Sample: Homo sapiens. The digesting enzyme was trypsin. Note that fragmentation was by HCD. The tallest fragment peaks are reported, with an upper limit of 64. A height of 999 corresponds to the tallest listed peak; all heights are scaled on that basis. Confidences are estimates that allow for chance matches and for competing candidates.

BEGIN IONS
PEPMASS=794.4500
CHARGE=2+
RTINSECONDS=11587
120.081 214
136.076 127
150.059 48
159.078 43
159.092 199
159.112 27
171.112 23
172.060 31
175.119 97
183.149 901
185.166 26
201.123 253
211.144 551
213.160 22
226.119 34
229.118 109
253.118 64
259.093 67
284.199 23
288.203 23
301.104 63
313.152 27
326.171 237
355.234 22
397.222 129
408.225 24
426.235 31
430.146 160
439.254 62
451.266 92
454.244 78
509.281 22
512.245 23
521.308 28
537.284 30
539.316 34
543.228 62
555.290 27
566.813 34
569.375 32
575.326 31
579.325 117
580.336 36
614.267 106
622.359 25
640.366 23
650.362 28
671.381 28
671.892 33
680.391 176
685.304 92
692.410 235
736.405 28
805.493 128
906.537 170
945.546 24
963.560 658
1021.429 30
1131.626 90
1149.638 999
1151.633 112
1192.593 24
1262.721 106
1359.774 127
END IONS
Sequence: DIPIWGTLIQYIR, probability 99%
Molecular formula: C76H118N18O19
Share of listed intensity explained: 78%
Bonds covered: 11 of 12
Protein: Lysophosphatidylcholine acyltransferase 1 (LPCAT1, Q8NF37)
Position in protein: 159-171
Organism: Homo sapiens
Precursor neutral mass: 1586.885 Da
Residues the ladder does not order: D1-I2
Assigned peaks: imm. Y at 136.076 | int GT at 159.078 | imm. W at 159.092 | y1 at 175.119 | int IP-CO at 183.149 | a2 at 201.123 | int IP at 211.144 | b2 at 229.118 | y2 at 288.203 | b3 at 326.171 | int LIQ at 355.234 | int PIW at 397.222 | b4 at 439.254 | y3 at 451.266 | int PIWG at 454.244 | int PIWGT at 555.290 | y9-NH3^2 at 566.813 | y9^2 at 575.326 | y4 at 579.325 | y11-H2O^2 at 671.381 | y11^2 at 680.391 | y5 at 692.410 | y6 at 805.493 | y7 at 906.537 | y8-H2O at 945.546 | y8 at 963.560 | y9-H2O at 1131.626 | y9 at 1149.638 | y10 at 1262.721 | y11 at 1359.774